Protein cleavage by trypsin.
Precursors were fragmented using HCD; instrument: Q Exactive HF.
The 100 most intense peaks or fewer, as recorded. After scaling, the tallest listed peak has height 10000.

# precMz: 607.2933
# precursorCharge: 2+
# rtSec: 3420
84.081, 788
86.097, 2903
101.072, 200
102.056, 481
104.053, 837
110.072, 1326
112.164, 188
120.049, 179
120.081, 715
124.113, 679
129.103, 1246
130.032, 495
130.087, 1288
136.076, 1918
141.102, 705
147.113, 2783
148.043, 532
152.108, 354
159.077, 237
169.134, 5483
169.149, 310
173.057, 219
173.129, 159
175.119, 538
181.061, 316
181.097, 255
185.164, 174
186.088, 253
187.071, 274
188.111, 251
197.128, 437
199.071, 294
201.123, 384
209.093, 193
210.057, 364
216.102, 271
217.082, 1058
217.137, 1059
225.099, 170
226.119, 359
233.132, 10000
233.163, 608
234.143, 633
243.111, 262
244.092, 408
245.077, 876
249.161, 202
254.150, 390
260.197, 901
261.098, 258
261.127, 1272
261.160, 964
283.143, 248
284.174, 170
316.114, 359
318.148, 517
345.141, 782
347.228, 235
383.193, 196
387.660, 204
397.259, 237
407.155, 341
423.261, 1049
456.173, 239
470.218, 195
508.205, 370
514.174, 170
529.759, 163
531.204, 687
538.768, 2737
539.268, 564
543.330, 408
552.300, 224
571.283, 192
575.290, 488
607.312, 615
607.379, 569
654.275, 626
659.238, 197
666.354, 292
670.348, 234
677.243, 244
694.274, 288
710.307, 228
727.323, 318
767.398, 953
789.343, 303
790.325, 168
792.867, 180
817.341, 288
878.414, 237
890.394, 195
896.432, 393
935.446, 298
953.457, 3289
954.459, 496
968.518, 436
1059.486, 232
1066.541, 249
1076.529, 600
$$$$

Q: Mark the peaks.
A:
147.113	y1 +K
260.197	y2 +I
423.261	y3 +Y
552.300	y4 +E
666.354	y5 +N
767.398	y6 +T
896.432	y7 +E
953.457	y8 +G
1066.541	y9 +I
261.127	b2 +M(+15.99)I
318.148	b3 +G
129.103	y1-H2O
130.087	y1-NH3
935.446	y8-H2O
197.128	b2-CH4SO
254.150	b3-CH4SO
383.193	b4-CH4SO
727.323	b7-CH4SO
890.394	b8-CH4SO
120.049	a1
233.132	a2
575.290	prec-CH4SO(2+)
159.077	int GE-CO
187.071	int GE
244.092	int NE
345.141	int ETN
407.155	int NEY
508.205	int TNEY
84.081	imm. K-NH3
86.097	imm. L/I
102.056	imm. E
104.053	imm. M
136.076	imm. Y
954.459	y8 M+1

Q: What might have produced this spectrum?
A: M(+15.99)IGETNEYIK - very high, 99%

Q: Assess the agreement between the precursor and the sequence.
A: The calculated m/z equals 607.2921; accordingly, the error equals +2.0 ppm.

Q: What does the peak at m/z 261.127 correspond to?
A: The signal at m/z 261.127 is annotated b2: the first 2 residues (MI), charge 1+.